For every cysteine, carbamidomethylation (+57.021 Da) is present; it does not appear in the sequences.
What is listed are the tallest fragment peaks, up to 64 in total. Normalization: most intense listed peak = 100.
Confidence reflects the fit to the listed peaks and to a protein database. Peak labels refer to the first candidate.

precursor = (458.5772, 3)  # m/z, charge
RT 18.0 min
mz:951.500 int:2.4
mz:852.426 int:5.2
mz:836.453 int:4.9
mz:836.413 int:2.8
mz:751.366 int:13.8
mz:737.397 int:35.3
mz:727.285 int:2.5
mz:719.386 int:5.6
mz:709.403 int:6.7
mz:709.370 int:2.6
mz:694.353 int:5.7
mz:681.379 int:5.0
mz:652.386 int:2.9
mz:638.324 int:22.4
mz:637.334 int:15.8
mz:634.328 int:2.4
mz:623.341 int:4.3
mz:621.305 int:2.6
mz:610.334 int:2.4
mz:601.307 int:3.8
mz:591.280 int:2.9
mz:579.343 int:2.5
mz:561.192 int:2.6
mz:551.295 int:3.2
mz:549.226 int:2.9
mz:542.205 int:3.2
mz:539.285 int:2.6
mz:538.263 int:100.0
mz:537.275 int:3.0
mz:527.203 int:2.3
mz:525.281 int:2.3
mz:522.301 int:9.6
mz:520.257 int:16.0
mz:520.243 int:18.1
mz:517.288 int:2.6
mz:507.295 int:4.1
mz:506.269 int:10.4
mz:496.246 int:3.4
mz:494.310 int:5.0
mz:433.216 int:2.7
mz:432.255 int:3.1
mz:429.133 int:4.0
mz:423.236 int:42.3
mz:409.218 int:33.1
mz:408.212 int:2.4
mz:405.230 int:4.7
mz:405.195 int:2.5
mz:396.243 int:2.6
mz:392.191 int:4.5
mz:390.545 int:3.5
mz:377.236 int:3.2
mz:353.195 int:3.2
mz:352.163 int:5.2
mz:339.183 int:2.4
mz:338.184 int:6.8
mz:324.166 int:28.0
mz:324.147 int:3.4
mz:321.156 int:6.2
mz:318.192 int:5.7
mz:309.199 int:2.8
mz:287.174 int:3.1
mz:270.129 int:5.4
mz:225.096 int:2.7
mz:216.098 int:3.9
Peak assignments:
ion	m/z
y2 +YR	338.184
y3 +A	409.218
y4 +E	538.263
y5 +V	637.334
y6 +G	694.353
y7 +G	751.366
y8 +T	852.426
y9 +V	951.500
b3 +VSH	324.166
b4 +V	423.236
b5 +V	522.301
b6 +T	623.341
b8 +GG	737.397
b9 +V	836.453
y2-NH3	321.156
y3-NH3	392.191
y4-H2O	520.257
b4-H2O	405.230
b8-H2O	719.386
a5	494.310
a8	709.403
internal-TGG	216.098
Candidate: VSHVVTGGVEAYR
ID confidence: 0.99
Mods: none; Monoisotopic mass: 1372.7099 Da; Matched intensity: 67%; Backbone bonds with an ion: 9 of 12; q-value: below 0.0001; Organism: Brucella abortus; Residues the ladder does not order: V1-H3, Y12-R13

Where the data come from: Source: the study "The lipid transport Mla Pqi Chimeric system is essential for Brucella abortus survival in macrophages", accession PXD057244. The sample under study is from Brucella abortus. Sample details: material: cell lysate; extract: Strep-tag affinity pull-down of MpcA (MagStrep XT beads). Digestion was done with trypsin. Instrument | timsTOF Pro.